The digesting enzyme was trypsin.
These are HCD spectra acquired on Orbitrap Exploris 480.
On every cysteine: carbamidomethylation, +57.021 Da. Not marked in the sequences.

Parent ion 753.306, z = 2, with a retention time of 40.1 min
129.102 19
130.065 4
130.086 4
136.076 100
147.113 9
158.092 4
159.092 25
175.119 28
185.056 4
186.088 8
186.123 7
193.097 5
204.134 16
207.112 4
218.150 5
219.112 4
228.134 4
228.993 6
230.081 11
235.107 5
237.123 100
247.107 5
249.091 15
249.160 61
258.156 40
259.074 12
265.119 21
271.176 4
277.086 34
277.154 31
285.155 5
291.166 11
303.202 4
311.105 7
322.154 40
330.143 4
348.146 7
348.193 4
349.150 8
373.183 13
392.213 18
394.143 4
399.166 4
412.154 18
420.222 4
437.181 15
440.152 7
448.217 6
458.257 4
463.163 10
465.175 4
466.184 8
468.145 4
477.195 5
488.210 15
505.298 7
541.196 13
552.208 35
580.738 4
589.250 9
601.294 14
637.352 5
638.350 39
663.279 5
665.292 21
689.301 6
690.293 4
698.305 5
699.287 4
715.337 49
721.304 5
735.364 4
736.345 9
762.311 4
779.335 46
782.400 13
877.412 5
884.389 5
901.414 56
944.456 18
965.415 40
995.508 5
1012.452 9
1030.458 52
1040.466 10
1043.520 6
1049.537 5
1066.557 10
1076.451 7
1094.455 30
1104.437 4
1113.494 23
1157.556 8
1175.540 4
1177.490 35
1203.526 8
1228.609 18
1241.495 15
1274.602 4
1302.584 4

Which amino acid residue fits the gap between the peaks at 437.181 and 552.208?
Difference 115.027, in line with aspartate (D) (residue mass 115.027).

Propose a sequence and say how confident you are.
  TYM(ox)EWNIDDM(ox)R (secure, 99%)

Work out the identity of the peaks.
175.119  y1
322.154  y2
437.181  y3
552.208  y4
665.292  y5
779.335  y6
965.415  y7
1094.455  y8
1241.495  y9
265.119  b2
412.154  b3
541.196  b4
158.092  y1-NH3
258.156  y2-CH4SO
373.183  y3-CH4SO
488.210  y4-CH4SO
601.294  y5-CH4SO
715.337  y6-CH4SO
762.311  y6-NH3
901.414  y7-CH4SO
1030.458  y8-CH4SO
1076.451  y8-H2O
1177.490  y9-CH4SO
247.107  b2-H2O
394.143  b3-H2O
477.195  b4-CH4SO
663.279  b5-CH4SO
237.123  a2
721.304  p-CH4SO(2+)
463.163  internal-M(ox)EW
136.076  imm(Y)
159.092  imm(W)